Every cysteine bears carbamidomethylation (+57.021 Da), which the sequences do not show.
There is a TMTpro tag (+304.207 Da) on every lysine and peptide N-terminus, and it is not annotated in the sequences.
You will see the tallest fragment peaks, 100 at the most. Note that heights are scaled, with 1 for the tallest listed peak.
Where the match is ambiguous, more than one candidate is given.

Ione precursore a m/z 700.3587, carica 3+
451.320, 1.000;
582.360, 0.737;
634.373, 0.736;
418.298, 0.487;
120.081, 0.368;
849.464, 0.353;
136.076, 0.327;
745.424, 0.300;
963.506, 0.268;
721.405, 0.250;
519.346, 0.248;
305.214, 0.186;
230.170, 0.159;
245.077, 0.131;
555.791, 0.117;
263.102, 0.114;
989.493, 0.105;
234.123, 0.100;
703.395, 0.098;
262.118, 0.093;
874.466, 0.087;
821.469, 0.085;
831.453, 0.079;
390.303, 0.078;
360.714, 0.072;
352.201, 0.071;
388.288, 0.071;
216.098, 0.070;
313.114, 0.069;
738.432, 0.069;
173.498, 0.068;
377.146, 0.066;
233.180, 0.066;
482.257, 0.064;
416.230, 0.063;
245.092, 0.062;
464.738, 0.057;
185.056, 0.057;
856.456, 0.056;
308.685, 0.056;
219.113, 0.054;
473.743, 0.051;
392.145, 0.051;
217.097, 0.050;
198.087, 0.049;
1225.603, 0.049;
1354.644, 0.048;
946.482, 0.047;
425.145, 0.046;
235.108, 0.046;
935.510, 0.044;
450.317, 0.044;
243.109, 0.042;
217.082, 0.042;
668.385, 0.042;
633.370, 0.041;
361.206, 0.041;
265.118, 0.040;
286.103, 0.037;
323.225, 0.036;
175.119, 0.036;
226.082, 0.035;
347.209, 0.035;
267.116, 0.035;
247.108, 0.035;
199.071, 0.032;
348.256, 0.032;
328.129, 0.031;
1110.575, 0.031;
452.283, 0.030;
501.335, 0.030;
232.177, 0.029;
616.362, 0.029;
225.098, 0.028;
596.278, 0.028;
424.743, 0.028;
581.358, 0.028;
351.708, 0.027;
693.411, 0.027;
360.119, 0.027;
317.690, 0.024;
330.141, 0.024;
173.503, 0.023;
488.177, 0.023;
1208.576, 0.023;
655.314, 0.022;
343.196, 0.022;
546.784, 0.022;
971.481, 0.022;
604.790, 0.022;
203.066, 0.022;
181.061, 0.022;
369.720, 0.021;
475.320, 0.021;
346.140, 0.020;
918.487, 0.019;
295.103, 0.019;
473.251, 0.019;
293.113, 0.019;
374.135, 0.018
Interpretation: LTDSQNFDEYMK (confidence 0.99)
Molecular formula: C80[13C]14H145N17[15N]4O30S | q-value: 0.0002 | Protein: Fatty acid-binding protein, brain (Fabp7, P55051) | Position in protein: 11-22 | Measured neutral mass: 2098.054 Da | Order not fixed by the main ion series: none
Ions assigned: immonium F = 120.081, immonium Y = 136.076, DS-H2O internal = 185.056, SQ-H2O internal = 198.087, TD-H2O internal = 199.071, DS internal = 203.066, SQ internal = 216.098, TD internal = 217.082, NF-CO internal = 234.123, FD-CO internal = 235.108, QN internal = 243.109, DE internal = 245.077, NF internal = 262.118, FD internal = 263.102, EY-CO internal = 265.118, EY internal = 293.113, whole tag = 305.214, SQN internal = 330.141, FDE-H2O internal = 374.135, NFD internal = 377.146, a1 = 390.303, FDE internal = 392.145, b1 = 418.298, y1 = 451.320, b2-H2O = 501.335, b2 = 519.346, y2 = 582.360, b3-H2O = 616.362, b3 = 634.373, a4 = 693.411, b4-H2O = 703.395, b4 = 721.405, y3 = 745.424, a5 = 821.469, b5-H2O = 831.453, b5 = 849.464, y4-H2O = 856.456, y4 = 874.466, a6 = 935.510, b6-NH3 = 946.482, b6 = 963.506, y5-H2O = 971.481, y5 = 989.493, b7 = 1110.575, b8-NH3 = 1208.576, b8 = 1225.603, b9 = 1354.644

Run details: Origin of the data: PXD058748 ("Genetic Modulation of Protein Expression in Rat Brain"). In terms of species, the sample is from Rattus norvegicus. Sample conditions: material: whole brain. Digestion enzyme: trypsin. Instrument: Orbitrap Fusion; fragmentation: HCD.